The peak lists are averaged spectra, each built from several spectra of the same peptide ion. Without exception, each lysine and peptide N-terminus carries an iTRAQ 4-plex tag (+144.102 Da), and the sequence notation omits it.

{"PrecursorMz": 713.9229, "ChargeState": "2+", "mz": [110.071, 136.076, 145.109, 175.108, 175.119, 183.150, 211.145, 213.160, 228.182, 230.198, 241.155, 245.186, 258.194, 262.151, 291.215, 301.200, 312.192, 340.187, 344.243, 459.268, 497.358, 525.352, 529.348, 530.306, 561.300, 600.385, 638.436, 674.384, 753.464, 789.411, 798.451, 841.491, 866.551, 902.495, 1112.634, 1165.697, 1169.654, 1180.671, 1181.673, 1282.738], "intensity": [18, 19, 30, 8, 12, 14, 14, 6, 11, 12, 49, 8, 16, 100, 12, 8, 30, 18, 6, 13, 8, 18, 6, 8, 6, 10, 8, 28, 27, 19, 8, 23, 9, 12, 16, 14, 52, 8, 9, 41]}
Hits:
1) LGPLLDILADSR - 99%
Modified residues: only the fixed ones | Elemental formula: C61[13C]3H111N16[15N]O19 | Calculated monoisotopic mass: 1425.8313 Da | Bond coverage: 8 of 11 | Residues the ladder does not order: P3-L4, L8-D10
Interpreted peaks:
175.119  y1
262.151  y2
561.300  y5
674.384  y6
789.411  y7
902.495  y8
1112.634  y10
1169.654  y11
258.194  b1
525.352  b4
638.436  b5
753.464  b6
866.551  b7
1165.697  b10
230.198  a1
497.358  a4
183.150  internal PL-CO
211.145  internal PL
145.109  whole tag

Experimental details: Sample organism: Plasmodium falciparum. The spectra were recorded with HCD fragmentation.